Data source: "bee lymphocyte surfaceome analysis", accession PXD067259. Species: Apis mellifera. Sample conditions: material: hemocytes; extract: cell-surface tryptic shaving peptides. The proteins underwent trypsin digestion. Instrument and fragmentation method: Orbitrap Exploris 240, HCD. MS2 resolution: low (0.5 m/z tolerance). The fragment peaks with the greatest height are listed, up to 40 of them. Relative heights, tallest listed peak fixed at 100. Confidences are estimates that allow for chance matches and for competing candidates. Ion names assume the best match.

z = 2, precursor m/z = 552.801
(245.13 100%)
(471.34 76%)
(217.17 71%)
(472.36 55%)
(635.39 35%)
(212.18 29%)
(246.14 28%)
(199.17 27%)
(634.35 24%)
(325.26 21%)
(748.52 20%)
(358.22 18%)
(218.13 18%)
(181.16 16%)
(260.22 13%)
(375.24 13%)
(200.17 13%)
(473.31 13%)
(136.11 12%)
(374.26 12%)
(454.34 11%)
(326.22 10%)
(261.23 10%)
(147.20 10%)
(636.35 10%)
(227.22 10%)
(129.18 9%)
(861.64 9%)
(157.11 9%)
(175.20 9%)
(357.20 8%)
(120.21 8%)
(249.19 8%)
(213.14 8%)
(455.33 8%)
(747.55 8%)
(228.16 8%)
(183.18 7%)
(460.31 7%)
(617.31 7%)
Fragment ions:
y1 +K	147.20
y2 +L	260.22
y3 +N	374.26
y4 +P	471.34
y6 +IY	747.55
b2 +DE	245.13
b3 +I	358.22
y1-H2O	129.18
y3-NH3	357.20
y4-NH3	454.34
a2	217.17
b5 or y5	634.35
imm Y	136.11
Interpretation: DEIIYPNLK (prob. 99%)
Modifications: none | Molecular formula: C51H81N11O16 | Matched intensity: 47% | Protein match: Hexamerin 70a (Hex70a, A0A8U0WQF3) | Protein positions: 442-450 | Species: Apis mellifera | Order taken from the database: D1-E2, I4-Y5